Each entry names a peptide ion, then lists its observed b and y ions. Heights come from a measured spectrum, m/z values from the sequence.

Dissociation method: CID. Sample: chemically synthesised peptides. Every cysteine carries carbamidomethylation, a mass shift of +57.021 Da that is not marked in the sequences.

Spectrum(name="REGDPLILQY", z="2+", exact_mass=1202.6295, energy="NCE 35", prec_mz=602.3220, ms2={781.42: (100.0, "b7"), 511.79: (93.9, "b9^2"), 1022.56: (70.3, "b9"), 894.50: (54.3, "b8"), 447.76: (50.8, "b8^2"), 423.22: (28.3, "y3"), 182.08: (27.0, "y1"), 310.14: (16.1, "y2"), 1047.54: (16.1, "y9"), 668.34: (15.1, "b6"), 391.21: (14.8, "b7^2"), 458.20: (11.8, "b4"), 746.44: (6.5, "y6"), 536.31: (5.5, "y4"), 286.15: (1.7, "b2"), 555.25: (0.9, "b5"), 334.67: (0.7, "b6^2"), 918.49: (0.6, "y8"), 649.39: (0.4, "y5"), 343.17: (0.3, "b3"), 861.47: (0.2, "y7"), 278.13: (0.1, "b5^2")})

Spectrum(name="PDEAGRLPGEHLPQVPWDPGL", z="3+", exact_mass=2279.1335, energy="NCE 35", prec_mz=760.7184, ms2={798.91: (100.0, "b15^2"), 684.34: (34.1, "y6"), 286.18: (33.9, "y3"), 685.35: (15.2, "b13^2"), 749.38: (9.6, "b14^2"), 636.82: (9.1, "b12^2"), 722.86: (6.0, "y13^2"), 401.20: (5.9, "y4"), 1034.53: (4.4, "y19^2"), 739.37: (3.6, "b7"), 1272.63: (3.6, "b12"), 783.40: (2.6, "y7"), 1008.51: (2.5, "y9"), 580.28: (2.1, "b11^2"), 934.49: (2.0, "y17^2"), 970.01: (1.2, "y18^2"), 629.83: (1.2, "y11^2"), 587.28: (1.1, "y5"), 1258.66: (0.8, "y11"), 626.29: (0.8, "b6"), 1159.55: (0.8, "b11"), 1022.49: (0.7, "b10"), 827.93: (0.7, "y15^2"), 836.43: (0.6, "b8"), 893.45: (0.5, "b9"), 511.75: (0.5, "b10^2"), 342.13: (0.4, "b3"), 1121.60: (0.4, "y10"), 413.17: (0.4, "b4"), 1046.52: (0.3, "b19^2"), 905.98: (0.3, "y16^2"), 470.19: (0.2, "b5"), 447.23: (0.2, "b9^2"), 1444.72: (0.2, "y13"), 771.39: (0.2, "y14^2"), 1596.81: (0.2, "b15"), 1497.74: (0.2, "b14"), 313.65: (0.1, "b6^2"), 1541.77: (0.1, "y14"), 370.19: (0.1, "b7^2"), 213.09: (0.1, "b2"), 1654.86: (0.1, "y15")})

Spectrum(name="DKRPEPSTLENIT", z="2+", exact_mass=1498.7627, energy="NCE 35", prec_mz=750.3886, ms2={690.86: (100.0, "b12^2"), 634.32: (41.2, "b11^2"), 692.88: (19.8, "y12^2"), 626.33: (16.1, "b5"), 1153.58: (8.3, "b10"), 1024.54: (7.3, "b9"), 874.45: (6.6, "y8"), 577.30: (5.7, "b10^2"), 1100.55: (3.8, "y10"), 400.23: (3.2, "b3"), 512.77: (3.0, "b9^2"), 911.46: (2.6, "b8"), 1256.65: (2.1, "y11"), 1267.63: (2.0, "b11"), 810.41: (1.3, "b7"), 723.38: (1.0, "b6"), 589.32: (1.0, "y5"), 628.83: (0.9, "y11^2"), 347.19: (0.7, "y3"), 476.24: (0.7, "y4"), 244.13: (0.5, "b2"), 497.28: (0.4, "b4"), 233.15: (0.3, "y2"), 405.71: (0.2, "b7^2"), 1380.71: (0.2, "b12"), 1003.49: (0.1, "y9"), 777.40: (0.1, "y7")})

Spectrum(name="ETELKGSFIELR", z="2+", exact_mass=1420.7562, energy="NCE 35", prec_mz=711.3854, ms2={821.45: (100.0, "y7"), 646.86: (28.5, "y11^2"), 949.55: (28.3, "y8"), 288.20: (19.2, "y2"), 360.14: (13.5, "b3"), 531.82: (13.3, "y9^2"), 764.43: (11.6, "y6"), 1062.63: (10.7, "y9"), 677.40: (8.9, "y5"), 475.28: (8.4, "y8^2"), 1134.57: (7.3, "b10"), 417.25: (5.4, "y3"), 530.33: (5.2, "y4"), 473.22: (4.8, "b4"), 596.34: (4.7, "y10^2"), 658.34: (3.6, "b6"), 1005.53: (1.9, "b9"), 1247.65: (1.9, "b11"), 745.37: (1.8, "b7"), 601.32: (1.8, "b5"), 1191.67: (1.6, "y10"), 411.23: (1.6, "y7^2"), 892.44: (1.6, "b8"), 231.10: (1.5, "b2"), 624.33: (0.6, "b11^2"), 503.27: (0.5, "b9^2"), 373.19: (0.4, "b7^2"), 1292.72: (0.1, "y11")})

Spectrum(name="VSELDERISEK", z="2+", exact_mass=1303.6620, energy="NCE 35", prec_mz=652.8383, ms2={603.30: (100.0, "y10^2"), 761.42: (65.4, "y6"), 876.44: (48.1, "y7"), 559.79: (47.7, "y9^2"), 1158.56: (42.8, "b10"), 495.27: (30.7, "y8^2"), 632.37: (27.3, "y5"), 989.53: (26.0, "y8"), 942.49: (23.7, "b8"), 1029.52: (18.6, "b9"), 829.41: (16.5, "b7"), 363.19: (14.7, "y3"), 544.26: (13.6, "b5"), 1118.57: (13.3, "y9"), 381.21: (10.3, "y6^2"), 476.27: (8.6, "y4"), 316.15: (7.4, "b3"), 1205.60: (5.6, "y10"), 429.23: (4.6, "b4"), 276.16: (4.4, "y2"), 438.72: (2.3, "y7^2"), 673.30: (2.1, "b6"), 415.21: (1.2, "b7^2"), 579.79: (1.1, "b10^2"), 316.69: (0.9, "y5^2"), 187.11: (0.8, "b2"), 515.26: (0.8, "b9^2")})

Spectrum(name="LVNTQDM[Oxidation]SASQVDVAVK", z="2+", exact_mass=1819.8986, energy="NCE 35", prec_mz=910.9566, ms2={845.47: (100.0, "y8"), 1265.60: (88.3, "y12"), 804.88: (83.1, "y15^2"), 1003.54: (60.9, "y10"), 531.31: (54.1, "y5"), 1150.58: (40.5, "y11"), 317.22: (40.4, "y3"), 1504.69: (35.2, "b14"), 1290.60: (32.2, "b12"), 630.38: (31.1, "y6"), 416.29: (29.1, "y4"), 758.44: (26.9, "y7"), 976.44: (22.3, "b9"), 671.34: (21.6, "b6"), 1393.66: (21.3, "y13"), 1405.63: (18.5, "b13"), 1494.71: (18.5, "y14"), 747.86: (16.1, "y14^2"), 556.31: (15.2, "b5"), 1575.73: (13.2, "b15"), 1191.53: (13.1, "b11"), 1674.80: (12.2, "b16"), 916.51: (10.8, "y9"), 818.37: (10.5, "b7"), 854.41: (8.1, "y16^2"), 1063.47: (7.8, "b10"), 697.34: (7.7, "y13^2"), 327.20: (7.5, "b3"), 428.25: (7.4, "b4"), 1608.75: (3.6, "y15"), 633.31: (1.4, "y12^2"), 502.27: (1.4, "y10^2"), 905.40: (0.3, "b8")})

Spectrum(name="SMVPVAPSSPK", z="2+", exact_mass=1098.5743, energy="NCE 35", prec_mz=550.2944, ms2={782.44: (100.0, "y8"), 391.72: (40.4, "y8^2"), 318.15: (30.5, "b3"), 219.08: (21.7, "b2"), 441.26: (19.9, "y9^2"), 881.51: (5.6, "y9"), 515.28: (4.3, "y5"), 585.31: (2.9, "b6"), 586.32: (2.4, "y6"), 856.42: (2.1, "b9"), 514.27: (2.1, "b5"), 244.17: (1.9, "y2"), 258.14: (1.8, "y5^2"), 343.20: (1.5, "y7^2"), 415.20: (1.3, "b4"), 685.39: (1.3, "y7"), 953.48: (1.2, "b10"), 506.78: (0.7, "y10^2"), 331.20: (0.6, "y3"), 769.39: (0.4, "b8"), 1012.55: (0.1, "y10"), 682.36: (0.1, "b7")})